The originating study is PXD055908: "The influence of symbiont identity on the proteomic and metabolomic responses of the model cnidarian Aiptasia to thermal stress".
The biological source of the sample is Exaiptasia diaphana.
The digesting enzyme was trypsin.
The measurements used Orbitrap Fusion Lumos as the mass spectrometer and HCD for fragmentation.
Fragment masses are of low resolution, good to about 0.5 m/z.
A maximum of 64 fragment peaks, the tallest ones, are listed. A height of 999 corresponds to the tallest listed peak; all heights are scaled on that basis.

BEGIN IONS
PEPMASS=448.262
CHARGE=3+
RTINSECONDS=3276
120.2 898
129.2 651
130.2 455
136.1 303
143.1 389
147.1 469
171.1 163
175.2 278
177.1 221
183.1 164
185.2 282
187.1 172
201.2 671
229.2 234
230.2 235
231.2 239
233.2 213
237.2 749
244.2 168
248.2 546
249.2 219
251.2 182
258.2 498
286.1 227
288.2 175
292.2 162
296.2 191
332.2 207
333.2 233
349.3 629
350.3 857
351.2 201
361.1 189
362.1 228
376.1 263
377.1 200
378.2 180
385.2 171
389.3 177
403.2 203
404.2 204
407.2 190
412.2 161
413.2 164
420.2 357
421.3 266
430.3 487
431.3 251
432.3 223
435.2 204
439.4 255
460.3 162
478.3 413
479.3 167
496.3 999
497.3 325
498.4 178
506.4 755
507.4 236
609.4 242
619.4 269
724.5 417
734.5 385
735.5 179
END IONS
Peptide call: VHLVGIDIFTTK
Match confidence: high, 99%
Next best: none
Mods: none | Molecular formula: C63H103N15O17 | Theoretical neutral mass: 1341.7656 Da | Bond coverage: 9 of 11 | Protein match: Eukaryotic translation initiation factor 5A (A0A913YV48) | Organism: Exaiptasia diaphana | Neutral mass: 1341.764 Da | Order not shown by the fragments: V1-H2, V4-G5
Interpreted peaks:
imm(F)	120.2
y1-H2O	129.2
y1	147.1
y2-H2O	230.2
y2-NH3	231.2
b2	237.2
y2	248.2
y3-NH3 or b3-H2O	332.2
y3	349.3
b3	350.3
b3 13C	351.2
y4	496.3
b5	506.4
b5 13C	507.4
y5	609.4
b6	619.4
y6	724.5
b7	734.5
b7 13C	735.5